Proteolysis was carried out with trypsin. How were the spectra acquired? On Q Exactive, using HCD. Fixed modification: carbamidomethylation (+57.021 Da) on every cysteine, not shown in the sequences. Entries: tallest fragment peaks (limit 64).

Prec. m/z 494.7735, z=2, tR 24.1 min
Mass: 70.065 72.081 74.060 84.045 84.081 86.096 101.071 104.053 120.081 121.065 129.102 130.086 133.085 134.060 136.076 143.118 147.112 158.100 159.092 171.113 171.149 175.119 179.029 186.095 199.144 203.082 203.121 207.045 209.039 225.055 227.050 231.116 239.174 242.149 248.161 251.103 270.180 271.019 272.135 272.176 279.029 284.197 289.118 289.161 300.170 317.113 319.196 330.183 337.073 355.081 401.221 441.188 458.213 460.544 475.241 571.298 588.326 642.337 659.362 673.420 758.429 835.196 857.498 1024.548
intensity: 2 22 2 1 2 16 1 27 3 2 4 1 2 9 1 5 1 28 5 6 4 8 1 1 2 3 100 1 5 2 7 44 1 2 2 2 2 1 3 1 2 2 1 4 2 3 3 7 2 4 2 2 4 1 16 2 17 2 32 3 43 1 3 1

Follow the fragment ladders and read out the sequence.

Neutral precursor mass: 987.532 Da, from m/z 494.7735 at charge 2+.

y ladder (C-terminus first), start = water + proton (19.018):
y1 175.119: +156.101 = R
y2 289.161: +114.042 = N
y3 475.241: +186.080 = W
y4 588.326: +113.085 = L/I
y5 659.362: +71.036 = A
y6 758.429: +99.067 = V
y7 857.498: +99.069 = V
The whole peptide (MH+) lies 131.04 above the last y ion, matching M

b ions: N-terminus first, starting mass one proton (1.007):
b2 231.116: +230.109 = possibly E + T, or M + V (order not shown)
b3 330.183: +99.067 = V
b4 401.221: +71.038 = A

Matched peptide: MVVALWNR. Calculated mass: 987.532 Da. Telling L from I takes more than these masses.

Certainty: 99%
What each peak is: 72.081 (immonium V); 86.096 (immonium L/I); 104.053 (immonium M); 143.118 (internal VA-CO); 159.092 (immonium W); 171.113 (internal VA); 171.149 (internal VV-CO); 175.119 (y1); 199.144 (internal VV); 203.121 (a2); 231.116 (b2); 270.180 (internal VVA); 272.135 (y2-NH3); 272.176 (internal LW-CO); 284.197 (internal VAL); 289.161 (y2); 300.170 (internal LW); 330.183 (b3); 401.221 (b4); 458.213 (y3-NH3); 475.241 (y3); 571.298 (y4-NH3); 588.326 (y4); 642.337 (y5-NH3); 659.362 (y5); 758.429 (y6); 857.498 (y7)